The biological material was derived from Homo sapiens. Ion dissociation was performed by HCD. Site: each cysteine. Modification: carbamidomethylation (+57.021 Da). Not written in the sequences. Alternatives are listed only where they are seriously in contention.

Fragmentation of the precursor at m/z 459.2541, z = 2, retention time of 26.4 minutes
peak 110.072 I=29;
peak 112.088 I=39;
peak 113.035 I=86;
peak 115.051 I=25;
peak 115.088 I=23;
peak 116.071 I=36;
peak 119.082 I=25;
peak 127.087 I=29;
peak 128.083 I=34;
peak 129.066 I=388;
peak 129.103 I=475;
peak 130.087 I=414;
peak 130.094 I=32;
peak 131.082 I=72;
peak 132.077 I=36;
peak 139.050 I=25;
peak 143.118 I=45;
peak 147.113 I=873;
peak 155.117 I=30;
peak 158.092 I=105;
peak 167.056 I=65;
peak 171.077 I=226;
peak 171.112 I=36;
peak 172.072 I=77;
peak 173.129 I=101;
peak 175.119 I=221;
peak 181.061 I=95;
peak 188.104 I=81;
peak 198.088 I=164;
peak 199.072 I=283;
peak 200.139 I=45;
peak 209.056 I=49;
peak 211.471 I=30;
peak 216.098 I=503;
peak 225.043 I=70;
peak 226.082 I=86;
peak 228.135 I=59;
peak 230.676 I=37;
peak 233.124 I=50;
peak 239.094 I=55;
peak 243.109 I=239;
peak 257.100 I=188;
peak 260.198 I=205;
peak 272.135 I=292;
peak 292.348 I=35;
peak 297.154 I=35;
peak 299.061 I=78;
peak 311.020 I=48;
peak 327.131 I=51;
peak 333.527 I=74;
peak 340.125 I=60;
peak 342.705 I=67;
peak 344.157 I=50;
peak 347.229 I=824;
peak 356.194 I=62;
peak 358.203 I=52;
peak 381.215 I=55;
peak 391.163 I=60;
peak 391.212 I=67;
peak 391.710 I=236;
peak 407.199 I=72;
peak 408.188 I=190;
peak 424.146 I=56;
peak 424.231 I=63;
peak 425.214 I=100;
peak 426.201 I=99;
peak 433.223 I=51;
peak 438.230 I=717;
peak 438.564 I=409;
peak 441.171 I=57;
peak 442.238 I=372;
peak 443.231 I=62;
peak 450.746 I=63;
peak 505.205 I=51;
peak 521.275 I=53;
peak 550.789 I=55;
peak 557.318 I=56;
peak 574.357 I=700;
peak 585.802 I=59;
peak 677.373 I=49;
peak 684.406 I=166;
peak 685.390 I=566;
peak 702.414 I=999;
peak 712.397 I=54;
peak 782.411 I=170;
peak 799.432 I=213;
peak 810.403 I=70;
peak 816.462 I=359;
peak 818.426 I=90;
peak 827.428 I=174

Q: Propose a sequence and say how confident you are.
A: TNQNISIK
ID confidence: 90%

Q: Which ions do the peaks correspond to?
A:
129.103	y1-H2O
130.087	y1-NH3
147.113	y1
188.104	a2
198.088	b2-H2O
199.072	b2-NH3
200.139	internal-NI-CO
216.098	b2
228.135	internal-NI
243.109	internal-NQ
260.198	y2
327.131	b3-NH3
342.705	y6-H2O^2+
344.157	b3
347.229	y3
356.194	internal-QNI
441.171	b4-NH3
450.746	p-NH3^2+
574.357	y5
684.406	y6-H2O
685.390	y6-NH3
702.414	y6
799.432	y7-NH3
816.462	y7